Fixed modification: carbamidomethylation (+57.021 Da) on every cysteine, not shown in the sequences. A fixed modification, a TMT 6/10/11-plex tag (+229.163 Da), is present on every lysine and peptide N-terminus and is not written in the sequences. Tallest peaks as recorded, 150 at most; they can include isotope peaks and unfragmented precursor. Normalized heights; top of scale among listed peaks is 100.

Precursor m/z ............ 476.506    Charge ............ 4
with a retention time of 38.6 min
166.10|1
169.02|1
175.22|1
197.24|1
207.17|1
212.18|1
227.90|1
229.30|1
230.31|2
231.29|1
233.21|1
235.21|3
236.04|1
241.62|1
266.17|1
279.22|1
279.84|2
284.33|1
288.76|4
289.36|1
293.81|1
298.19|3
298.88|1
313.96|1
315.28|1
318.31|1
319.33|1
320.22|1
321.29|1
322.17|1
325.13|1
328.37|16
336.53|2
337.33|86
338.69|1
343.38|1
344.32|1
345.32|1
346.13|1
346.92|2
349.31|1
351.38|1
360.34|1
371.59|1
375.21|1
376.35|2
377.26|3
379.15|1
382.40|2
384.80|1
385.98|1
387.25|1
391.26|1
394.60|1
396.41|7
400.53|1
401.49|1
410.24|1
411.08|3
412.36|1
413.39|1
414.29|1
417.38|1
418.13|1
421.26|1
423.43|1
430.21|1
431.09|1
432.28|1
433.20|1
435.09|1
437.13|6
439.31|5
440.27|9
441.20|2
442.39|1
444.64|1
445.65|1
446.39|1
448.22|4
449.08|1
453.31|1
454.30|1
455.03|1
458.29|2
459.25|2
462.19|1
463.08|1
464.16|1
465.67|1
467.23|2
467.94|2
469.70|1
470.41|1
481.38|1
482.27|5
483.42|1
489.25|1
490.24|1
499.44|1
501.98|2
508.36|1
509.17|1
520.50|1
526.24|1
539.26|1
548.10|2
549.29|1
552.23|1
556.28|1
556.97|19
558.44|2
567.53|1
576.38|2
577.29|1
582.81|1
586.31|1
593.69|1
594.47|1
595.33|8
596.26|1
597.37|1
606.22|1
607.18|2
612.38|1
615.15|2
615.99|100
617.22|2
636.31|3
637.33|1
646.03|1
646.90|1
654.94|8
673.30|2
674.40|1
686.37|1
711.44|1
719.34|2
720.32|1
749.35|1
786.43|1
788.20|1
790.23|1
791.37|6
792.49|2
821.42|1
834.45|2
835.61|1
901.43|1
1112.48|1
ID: N[Deamidated]HLPVPNLDPHTYR, probability 98%
Modified residues: deamidation on N1; Monoisotopic mass: 1901.9951 Da; Matched intensity: 71%; Observed mass: 1901.995 Da
Labelled peaks: 288.76 is y4^2; 298.19 is b3^2; 328.37 is y5-H2O^2; 337.33 is y5^2; 396.41 is b5^2; 437.13 is y11^3; 439.31 is y3; 482.27 is b2; 483.42 is b2 M+1; 556.97 is y9^2; 595.33 is b3; 596.26 is b3 M+1; 615.99 is b9^2; 654.94 is y11^2; 673.30 is y5; 674.40 is y5 M+1; 791.37 is b5; 792.49 is b5 M+1

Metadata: organism=Mus musculus. Liver lysed in urea/EPPS, reduced, alkylated, Lys-C/trypsin digested, TMT11plex labelled with pooled reference channel, basic pH reversed-phase fractionation (12 of 24 fractions), nanoLC on Accucore C18, Orbitrap Fusion Lumos SPS-MS3. Sample conditions: material: liver; strain: Collaborative Cross inbred strains (mixed); mixed: 10 Collaborative Cross mice of both sexes plus pooled reference channel. The proteins had been digested by trypsin. Spectra were recorded on Orbitrap Fusion Lumos using CID fragmentation. Fragments were measured at unit resolution, so match them within 0.5 m/z.